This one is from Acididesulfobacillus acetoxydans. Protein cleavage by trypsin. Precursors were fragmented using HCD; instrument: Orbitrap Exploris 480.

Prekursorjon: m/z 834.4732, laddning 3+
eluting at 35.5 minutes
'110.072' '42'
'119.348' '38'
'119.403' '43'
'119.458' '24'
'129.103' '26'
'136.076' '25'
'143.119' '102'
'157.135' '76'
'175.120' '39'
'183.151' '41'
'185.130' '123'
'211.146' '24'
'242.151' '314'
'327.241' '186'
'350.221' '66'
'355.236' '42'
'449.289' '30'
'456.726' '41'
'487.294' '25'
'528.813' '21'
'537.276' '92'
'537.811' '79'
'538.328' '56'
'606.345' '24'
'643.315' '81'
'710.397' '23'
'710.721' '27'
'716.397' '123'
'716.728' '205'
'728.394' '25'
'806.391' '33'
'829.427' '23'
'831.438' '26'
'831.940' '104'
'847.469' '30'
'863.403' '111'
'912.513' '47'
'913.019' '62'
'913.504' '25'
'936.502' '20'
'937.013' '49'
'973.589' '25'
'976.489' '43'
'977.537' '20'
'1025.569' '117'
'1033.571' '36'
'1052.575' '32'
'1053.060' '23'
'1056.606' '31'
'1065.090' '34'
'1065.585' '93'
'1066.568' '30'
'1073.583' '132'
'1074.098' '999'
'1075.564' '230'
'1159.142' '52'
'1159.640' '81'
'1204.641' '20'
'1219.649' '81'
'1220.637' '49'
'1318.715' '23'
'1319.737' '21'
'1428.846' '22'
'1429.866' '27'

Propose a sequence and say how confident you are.
ALGIPPEIRVPALTPLGYPNQER (0.99)

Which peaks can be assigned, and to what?
mz,ion
136.076,imm. Y
157.135,a2
175.120,y1
183.151,internal IP-CO
185.130,b2
211.146,internal IP
242.151,b3
327.241,a4
355.236,b4
537.276,y9++
643.315,y5
728.394,y13++
806.391,y6
847.469,y15-NH3++
863.403,y7
912.513,y16++
913.019,y16++ M+1
976.489,y8
1025.569,y18++
1065.090,y19-H2O++
1065.585,y19-NH3++
1074.098,y19++
1159.142,y21++
1159.640,y21++ M+1

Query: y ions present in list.
y1, y5, y6, y7, y8, y9, y13, y16, y18, y19 and y21.